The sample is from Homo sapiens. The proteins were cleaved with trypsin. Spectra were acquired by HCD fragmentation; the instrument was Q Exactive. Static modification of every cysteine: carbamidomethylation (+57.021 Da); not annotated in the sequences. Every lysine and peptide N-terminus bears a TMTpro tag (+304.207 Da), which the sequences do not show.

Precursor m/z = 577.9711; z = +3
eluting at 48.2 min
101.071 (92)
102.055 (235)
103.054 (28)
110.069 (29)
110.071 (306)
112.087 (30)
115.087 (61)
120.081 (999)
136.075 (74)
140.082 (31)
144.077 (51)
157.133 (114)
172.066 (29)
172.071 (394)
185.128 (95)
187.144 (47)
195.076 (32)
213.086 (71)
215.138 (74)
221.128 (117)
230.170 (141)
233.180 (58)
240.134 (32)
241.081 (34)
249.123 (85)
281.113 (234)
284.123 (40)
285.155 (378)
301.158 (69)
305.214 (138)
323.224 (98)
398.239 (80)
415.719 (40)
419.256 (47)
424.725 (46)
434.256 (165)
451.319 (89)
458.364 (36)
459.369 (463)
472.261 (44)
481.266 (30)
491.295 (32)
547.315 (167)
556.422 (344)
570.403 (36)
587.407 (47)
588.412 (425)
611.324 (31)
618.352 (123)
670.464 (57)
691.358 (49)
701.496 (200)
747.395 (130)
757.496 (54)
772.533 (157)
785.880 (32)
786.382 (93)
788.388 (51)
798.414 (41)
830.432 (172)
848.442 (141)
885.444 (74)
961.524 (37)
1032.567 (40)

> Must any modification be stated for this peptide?
Modifications to report: none.

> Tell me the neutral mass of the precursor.
1730.891 Da. Working: subtract the proton mass 1.00728 from the m/z, then multiply by 3.

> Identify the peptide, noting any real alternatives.
EQERSFRITFD 0.99

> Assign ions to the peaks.
immonium Q at 101.07; immonium E at 102.06; immonium R-NH3 at 112.09; immonium F at 120.08; y2 at 281.11; tag ion at 305.21; b4-NH3++ at 415.72; b1 at 434.26; b3 at 691.36; y6 at 798.41; b4-NH3 at 830.43; y7 at 885.44

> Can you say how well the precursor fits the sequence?
Calc. m/z 577.9710, error +0.1 ppm.

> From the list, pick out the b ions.
b1 and b3.